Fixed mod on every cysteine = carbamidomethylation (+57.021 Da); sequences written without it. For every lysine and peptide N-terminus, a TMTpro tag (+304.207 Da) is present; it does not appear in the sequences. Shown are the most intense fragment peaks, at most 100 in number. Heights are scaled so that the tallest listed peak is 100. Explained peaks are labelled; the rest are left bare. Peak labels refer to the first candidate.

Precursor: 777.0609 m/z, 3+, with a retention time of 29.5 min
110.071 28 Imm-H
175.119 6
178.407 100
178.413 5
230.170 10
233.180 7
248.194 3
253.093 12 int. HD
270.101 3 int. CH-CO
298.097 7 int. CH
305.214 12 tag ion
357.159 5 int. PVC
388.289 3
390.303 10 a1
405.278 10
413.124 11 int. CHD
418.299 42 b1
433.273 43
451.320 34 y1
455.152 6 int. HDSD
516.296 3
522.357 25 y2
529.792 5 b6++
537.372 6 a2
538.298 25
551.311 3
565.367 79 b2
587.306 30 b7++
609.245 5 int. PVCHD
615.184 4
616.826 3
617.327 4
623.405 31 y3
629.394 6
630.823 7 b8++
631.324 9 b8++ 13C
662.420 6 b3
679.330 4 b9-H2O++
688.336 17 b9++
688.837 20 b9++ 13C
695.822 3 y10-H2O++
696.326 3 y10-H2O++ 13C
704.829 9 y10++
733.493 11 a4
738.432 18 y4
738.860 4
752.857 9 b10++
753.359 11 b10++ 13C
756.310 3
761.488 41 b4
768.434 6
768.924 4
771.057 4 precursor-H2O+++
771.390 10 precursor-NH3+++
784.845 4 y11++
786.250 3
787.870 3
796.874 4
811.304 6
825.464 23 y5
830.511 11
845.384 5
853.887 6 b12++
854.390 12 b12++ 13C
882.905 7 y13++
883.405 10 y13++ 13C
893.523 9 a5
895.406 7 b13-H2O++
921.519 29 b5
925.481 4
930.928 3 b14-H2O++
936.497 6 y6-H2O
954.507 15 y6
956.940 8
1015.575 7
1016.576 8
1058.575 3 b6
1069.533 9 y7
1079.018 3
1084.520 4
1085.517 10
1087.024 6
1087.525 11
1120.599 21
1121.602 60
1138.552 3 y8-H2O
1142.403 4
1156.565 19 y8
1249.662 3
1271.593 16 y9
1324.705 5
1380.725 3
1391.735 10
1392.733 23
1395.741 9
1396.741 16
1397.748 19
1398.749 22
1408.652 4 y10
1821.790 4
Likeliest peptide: LFPVCHDSDESDTAK, confident
Bonds covered: 14 of 14; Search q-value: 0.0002; Species: Homo sapiens

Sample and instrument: The sample is from Homo sapiens. Digestion: trypsin. Setup: Orbitrap Fusion Lumos, HCD.